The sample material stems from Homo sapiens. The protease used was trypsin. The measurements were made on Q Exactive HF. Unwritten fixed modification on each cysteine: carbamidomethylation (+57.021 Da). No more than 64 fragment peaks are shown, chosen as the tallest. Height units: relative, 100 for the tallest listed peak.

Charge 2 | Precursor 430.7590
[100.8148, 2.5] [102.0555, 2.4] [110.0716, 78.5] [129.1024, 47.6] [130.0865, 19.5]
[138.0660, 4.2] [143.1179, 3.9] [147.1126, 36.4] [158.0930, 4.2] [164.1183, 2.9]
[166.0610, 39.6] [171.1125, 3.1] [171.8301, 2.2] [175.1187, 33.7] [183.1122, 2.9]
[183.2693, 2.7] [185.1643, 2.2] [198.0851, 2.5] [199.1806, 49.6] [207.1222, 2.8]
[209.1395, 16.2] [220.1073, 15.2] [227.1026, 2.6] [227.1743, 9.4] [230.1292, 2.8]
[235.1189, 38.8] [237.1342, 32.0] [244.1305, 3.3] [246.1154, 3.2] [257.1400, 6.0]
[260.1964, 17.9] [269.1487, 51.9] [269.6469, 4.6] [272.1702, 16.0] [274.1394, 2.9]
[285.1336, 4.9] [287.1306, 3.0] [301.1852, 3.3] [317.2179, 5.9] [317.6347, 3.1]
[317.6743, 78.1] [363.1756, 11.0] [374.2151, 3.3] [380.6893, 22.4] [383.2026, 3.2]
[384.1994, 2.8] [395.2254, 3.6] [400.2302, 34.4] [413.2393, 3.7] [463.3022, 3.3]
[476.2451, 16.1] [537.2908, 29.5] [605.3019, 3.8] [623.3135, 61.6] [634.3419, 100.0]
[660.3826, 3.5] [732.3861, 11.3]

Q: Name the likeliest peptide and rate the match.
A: LLPHQPR
Confidence: almost certain, 99%
Other possibilities: -

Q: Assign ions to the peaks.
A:
- 110.0716: immonium H
- 158.0930: y1-NH3
- 175.1187: y1
- 199.1806: a2
- 207.1222: int PH-CO
- 227.1743: b2
- 235.1189: int PH
- 269.1487: y4++
- 272.1702: y2
- 317.6743: y5++
- 363.1756: int PHQ
- 374.2151: y6++
- 383.2026: y3-NH3
- 400.2302: y3
- 537.2908: y4
- 634.3419: y5

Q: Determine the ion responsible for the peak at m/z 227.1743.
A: The peak at m/z 227.1743 comes from b2, that is, the first 2 residues (LL), charge 1+.

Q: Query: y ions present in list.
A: y1, y2, y3, y4, y5 and y6.

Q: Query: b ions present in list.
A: b2.

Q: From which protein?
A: Na(+)/H(+) exchange regulatory cofactor NHE-RF3 (PDZK1, Q5T2W1), residues 236 to 242 (other genes whose proteins hold it: 1).